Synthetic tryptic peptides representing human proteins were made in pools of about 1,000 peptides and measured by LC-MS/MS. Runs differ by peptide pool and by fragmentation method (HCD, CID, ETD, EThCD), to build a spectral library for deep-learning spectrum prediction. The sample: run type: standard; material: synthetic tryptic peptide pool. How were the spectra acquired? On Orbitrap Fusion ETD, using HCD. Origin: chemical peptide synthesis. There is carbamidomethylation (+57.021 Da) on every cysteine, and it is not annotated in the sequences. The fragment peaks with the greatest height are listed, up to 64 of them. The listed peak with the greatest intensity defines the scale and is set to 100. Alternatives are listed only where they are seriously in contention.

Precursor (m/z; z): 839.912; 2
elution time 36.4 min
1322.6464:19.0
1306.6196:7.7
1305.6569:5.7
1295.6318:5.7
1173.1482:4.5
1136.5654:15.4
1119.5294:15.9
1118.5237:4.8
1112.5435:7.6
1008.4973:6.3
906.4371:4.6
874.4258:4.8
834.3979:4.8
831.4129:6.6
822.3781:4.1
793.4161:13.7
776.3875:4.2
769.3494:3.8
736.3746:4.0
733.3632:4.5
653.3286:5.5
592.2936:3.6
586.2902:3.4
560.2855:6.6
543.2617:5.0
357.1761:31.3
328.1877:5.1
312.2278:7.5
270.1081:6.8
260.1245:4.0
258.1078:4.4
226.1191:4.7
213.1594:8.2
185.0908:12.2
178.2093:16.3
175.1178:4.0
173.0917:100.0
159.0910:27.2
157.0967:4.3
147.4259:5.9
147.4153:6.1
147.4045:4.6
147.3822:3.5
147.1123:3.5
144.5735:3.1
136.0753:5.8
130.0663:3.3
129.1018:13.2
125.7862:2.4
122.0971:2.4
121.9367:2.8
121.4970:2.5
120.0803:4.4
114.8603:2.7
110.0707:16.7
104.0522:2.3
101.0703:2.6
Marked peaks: 173.09 y2 +PG; 260.12 y3 +S; 357.18 y4 +P; 258.11 b2 +QE; 793.42 b7; 1136.57 b10 +TNQ; 1322.65 b11 +W; 776.39 b7-NH3; 101.07 a1; 157.10 int PS-CO; 185.09 int PS; 110.07 immonium H; 159.09 immonium W
Proposed peptides:
* QELTAHLTNQWPSPG (medium)
* QELTHALTNQWPSPG (very low)